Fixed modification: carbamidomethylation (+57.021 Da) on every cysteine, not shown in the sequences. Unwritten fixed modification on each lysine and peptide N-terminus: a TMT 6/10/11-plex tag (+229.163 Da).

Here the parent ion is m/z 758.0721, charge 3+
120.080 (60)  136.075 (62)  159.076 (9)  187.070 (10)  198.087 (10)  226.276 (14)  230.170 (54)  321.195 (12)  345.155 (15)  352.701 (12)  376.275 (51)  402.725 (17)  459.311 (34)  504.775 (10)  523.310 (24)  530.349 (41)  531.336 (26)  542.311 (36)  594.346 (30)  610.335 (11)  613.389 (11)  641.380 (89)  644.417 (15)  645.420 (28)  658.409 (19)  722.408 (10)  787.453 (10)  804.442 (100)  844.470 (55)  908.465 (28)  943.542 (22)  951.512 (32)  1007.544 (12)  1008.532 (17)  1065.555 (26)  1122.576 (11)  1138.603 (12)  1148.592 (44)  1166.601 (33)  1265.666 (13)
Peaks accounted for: 804.442 -> b5 | 641.380 -> b4 | 136.075 -> Imm-Y | 120.080 -> Imm-F | 844.470 -> y6-CH4SO | 230.170 -> tag ion | 376.275 -> y1 | 1148.592 -> b9-H2O | 530.349 -> y3-CH4SO | 542.311 -> b3 | 459.311 -> y2-CH4SO | 1166.601 -> b9 | 951.512 -> b6 | 594.346 -> y3 | 908.465 -> y6 | 1065.555 -> b8 | 523.310 -> y2 | 943.542 -> y7-CH4SO | 658.409 -> y4-CH4SO | 1008.532 -> b7 | 1265.666 -> b10 | 1007.544 -> y7 | 1138.603 -> a9 | 613.389 -> a4 | 722.408 -> y4 | 187.070 -> int GE | 787.453 -> y5-CH4SO | 159.076 -> int GT
Call: PSQVYFGGTVVGEQAM(+15.99)K - high, 99%
Molecular formula: C96[13C]8H164N22[15N]2O30S
Precursor error: -1.3 ppm
Backbone bonds with an ion: 13 of 16
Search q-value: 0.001
Protein: Integrin alpha-6 (ITGA6, P23229)
Species: Homo sapiens
Neutral mass: 2271.194 Da
Stretches of unproven order: P1-Q3, G12-E13

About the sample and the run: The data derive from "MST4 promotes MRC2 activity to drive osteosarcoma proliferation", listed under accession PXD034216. Species of origin: Homo sapiens. Sample details: strain: SaOS-2; material: osteosarcoma cells; tmt mix: MST4 overexpression and empty vector control, three replicates each. Proteins were proteolysed with trypsin. Mass spectrometer: Orbitrap Fusion. Fragmentation method: HCD.